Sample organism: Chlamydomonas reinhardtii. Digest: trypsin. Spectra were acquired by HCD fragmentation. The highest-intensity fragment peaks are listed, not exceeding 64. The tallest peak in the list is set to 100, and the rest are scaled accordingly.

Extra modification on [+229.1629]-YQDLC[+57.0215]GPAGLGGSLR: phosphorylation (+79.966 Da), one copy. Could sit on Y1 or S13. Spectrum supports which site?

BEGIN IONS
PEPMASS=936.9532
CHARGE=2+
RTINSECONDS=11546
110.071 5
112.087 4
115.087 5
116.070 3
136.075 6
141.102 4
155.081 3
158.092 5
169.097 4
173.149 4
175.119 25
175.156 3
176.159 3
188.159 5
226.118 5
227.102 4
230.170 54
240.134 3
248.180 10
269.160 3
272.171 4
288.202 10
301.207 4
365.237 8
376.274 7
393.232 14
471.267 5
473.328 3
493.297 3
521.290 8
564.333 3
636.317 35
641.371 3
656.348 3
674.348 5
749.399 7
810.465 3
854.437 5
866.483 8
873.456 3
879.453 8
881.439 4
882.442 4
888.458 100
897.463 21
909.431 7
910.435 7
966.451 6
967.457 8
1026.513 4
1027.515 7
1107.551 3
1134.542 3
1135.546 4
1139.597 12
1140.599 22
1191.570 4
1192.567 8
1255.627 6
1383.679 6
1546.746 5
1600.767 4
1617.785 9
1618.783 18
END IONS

Take b1 at 393.232, b2 at 521.290 and b3 at 636.317: this evidence fits S13 and not Y1. With the modification at S13, the peptide reads [+229.1629]-YQDLC[+57.0215]GPAGLGGS[+79.9663]LR.

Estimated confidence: 90%
Ions assigned: [(112.09, "R-NH3 immonium"), (136.08, "Y immonium"), (158.09, "y1-NH3"), (175.12, "y1"), (226.12, "internal-GPA"), (230.17, "intact tag"), (288.20, "y2"), (365.24, "a1"), (393.23, "b1"), (471.27, "y5-H3PO4"), (493.30, "a2"), (521.29, "b2"), (636.32, "b3"), (641.37, "y7-H3PO4"), (749.40, "b4"), (866.48, "y10-H3PO4"), (881.44, "a5"), (882.44, "a5 isotope"), (909.43, "b5"), (910.44, "b5 isotope"), (966.45, "b6"), (1026.51, "y11-H3PO4"), (1134.54, "b8"), (1139.60, "y12-H3PO4"), (1191.57, "b9")]